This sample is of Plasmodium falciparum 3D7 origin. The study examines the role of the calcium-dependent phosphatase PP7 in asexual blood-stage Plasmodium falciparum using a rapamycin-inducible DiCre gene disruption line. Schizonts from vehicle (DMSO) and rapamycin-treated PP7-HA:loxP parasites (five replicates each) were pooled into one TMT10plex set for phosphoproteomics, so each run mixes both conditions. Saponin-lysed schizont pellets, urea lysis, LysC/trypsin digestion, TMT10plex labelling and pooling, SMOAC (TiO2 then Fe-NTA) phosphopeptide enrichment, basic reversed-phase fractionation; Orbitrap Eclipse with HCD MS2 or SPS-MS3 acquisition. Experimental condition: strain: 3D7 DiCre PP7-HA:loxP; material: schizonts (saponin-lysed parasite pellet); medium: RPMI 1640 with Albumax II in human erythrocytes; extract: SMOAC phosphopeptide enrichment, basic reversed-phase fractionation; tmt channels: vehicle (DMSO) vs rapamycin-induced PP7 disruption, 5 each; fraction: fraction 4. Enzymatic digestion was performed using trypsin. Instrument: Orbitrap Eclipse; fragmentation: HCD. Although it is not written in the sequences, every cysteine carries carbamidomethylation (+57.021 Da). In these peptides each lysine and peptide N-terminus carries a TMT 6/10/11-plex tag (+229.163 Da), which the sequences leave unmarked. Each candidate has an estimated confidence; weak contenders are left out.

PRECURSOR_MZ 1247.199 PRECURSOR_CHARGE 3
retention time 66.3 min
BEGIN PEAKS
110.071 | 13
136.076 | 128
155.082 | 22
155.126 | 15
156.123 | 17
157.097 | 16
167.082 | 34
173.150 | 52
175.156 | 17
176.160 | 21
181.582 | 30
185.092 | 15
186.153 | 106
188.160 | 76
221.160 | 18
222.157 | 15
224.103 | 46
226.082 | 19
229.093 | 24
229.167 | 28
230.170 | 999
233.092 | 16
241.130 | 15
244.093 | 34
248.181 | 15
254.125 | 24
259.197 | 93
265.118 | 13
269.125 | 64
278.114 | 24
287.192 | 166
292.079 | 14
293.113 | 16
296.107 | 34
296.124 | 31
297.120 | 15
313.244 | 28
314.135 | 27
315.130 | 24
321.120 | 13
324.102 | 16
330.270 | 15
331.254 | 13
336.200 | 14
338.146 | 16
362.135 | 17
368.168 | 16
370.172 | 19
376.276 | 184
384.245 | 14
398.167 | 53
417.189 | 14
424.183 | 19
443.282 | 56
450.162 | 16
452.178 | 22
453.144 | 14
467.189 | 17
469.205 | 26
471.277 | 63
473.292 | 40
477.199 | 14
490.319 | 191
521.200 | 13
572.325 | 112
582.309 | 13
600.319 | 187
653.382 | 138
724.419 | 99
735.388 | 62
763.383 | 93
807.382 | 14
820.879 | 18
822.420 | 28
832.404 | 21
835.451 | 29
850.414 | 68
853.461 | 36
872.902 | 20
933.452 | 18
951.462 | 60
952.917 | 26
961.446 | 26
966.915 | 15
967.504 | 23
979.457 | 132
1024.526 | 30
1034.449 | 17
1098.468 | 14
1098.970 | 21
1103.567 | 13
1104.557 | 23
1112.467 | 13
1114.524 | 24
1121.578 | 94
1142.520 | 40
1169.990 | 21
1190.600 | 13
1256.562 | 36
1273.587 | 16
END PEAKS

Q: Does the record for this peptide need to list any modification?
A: Yes, the peptide carries phosphorylation on S19.

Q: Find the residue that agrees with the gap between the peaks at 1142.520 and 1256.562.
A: Gap 114.042: asparagine (N), residue mass 114.043.

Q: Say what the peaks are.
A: 376.276 [y1 +K] | 490.319 [y2 +N] | 653.382 [y3 +Y] | 724.419 [y4 +A] | 853.461 [y5 +E] | 967.504 [y6 +N] | 1024.526 [y7 +G] | 1121.578 [y8 +P] | 287.192 [b1 +G] | 384.245 [b2 +P] | 471.277 [b3 +S] | 600.319 [b4 +E] | 763.383 [b5 +Y] | 850.414 [b6 +S] | 979.457 [b7 +E] | 1142.520 [b8 +Y] | 1256.562 [b9 +N] | 820.879 [b12^2 +RNN] | 1112.467 [b16^2] | 473.292 [y2-NH3] | 835.451 [y5-H2O] | 1103.567 [y8-H2O] | 1104.557 [y8-NH3] | 1190.600 [y9-H3PO4] | 582.309 [b4-H2O] | 832.404 [b6-H2O] | 961.446 [b7-H2O] | 259.197 [a1] | 443.282 [a3] | 572.325 [a4] | 735.388 [a5] | 822.420 [a6] | 951.462 [a7] | 1114.524 [a8] | 155.082 [int PG] | 157.097 [int PS-CO] | 167.082 [int PS-H2O] | 185.092 [int PS] | 226.082 [int EN-H2O] | 229.093 [int NN] | 244.093 [int EN] | 265.118 [int EY-CO] | 269.125 [int PGN] | 278.114 [int YN] | 292.079 [int MC] | 293.113 [int EY] | 296.107 [int CY-CO] | 296.124 [int PSE-H2O] | 297.120 [int NEA-H2O] | 314.135 [int PSE] | 315.130 [int NEA] | 324.102 [int CY] | 398.167 [int PGNE] | 453.144 [int CYE] | 469.205 [int PGNEA] | 477.199 [int PSEY] | 521.200 [int YENN] | 136.076 [immonium Y] | 230.170 [tag ion]

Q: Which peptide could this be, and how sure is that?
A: GPSEYSEYNRNNMCYENNS(ph)PGNEAYNK
Estimated confidence: 98%